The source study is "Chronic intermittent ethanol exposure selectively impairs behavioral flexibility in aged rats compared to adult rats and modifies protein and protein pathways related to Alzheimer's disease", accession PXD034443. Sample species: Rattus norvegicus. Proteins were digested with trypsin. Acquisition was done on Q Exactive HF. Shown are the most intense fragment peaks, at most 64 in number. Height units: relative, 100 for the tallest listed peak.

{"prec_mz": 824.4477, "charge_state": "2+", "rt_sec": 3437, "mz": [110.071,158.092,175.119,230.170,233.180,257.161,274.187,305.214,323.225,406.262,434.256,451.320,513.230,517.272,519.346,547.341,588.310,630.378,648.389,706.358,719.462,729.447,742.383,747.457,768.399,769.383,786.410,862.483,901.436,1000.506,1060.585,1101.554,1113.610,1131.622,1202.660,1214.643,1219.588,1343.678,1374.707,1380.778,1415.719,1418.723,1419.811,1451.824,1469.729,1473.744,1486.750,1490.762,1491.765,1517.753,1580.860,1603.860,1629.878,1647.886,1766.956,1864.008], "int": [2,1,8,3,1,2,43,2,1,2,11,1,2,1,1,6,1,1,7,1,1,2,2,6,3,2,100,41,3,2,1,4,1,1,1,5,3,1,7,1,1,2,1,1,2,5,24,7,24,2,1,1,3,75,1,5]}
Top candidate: (+304.21)-ELTVDPTAAGDVR (confidence 0.99)
Chemical formula: C64[13C]7H119N17[15N]2O25 | Precursor mass error: +0.5 ppm | Intensity explained: 78% | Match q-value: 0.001 | Neutral mass: 1646.881 Da
Interpreted peaks: [(158.09, "y1-NH3"), (175.12, "y1"), (257.16, "y2-NH3"), (274.19, "y2"), (305.21, "intact tag"), (406.26, "a1"), (434.26, "b1"), (513.23, "internal-PTAAGD"), (517.27, "y5"), (519.35, "a2"), (547.34, "b2"), (588.31, "y6"), (630.38, "b3-H2O"), (648.39, "b3"), (719.46, "a4"), (729.45, "b4-H2O"), (747.46, "b4"), (768.40, "y8-H2O"), (769.38, "y8-NH3"), (786.41, "y8"), (862.48, "b5"), (901.44, "y9"), (1000.51, "y10"), (1060.59, "b7"), (1101.55, "y11"), (1113.61, "b8-H2O"), (1131.62, "b8"), (1202.66, "b9"), (1214.64, "y12"), (1374.71, "b11"), (1647.89, "parent")]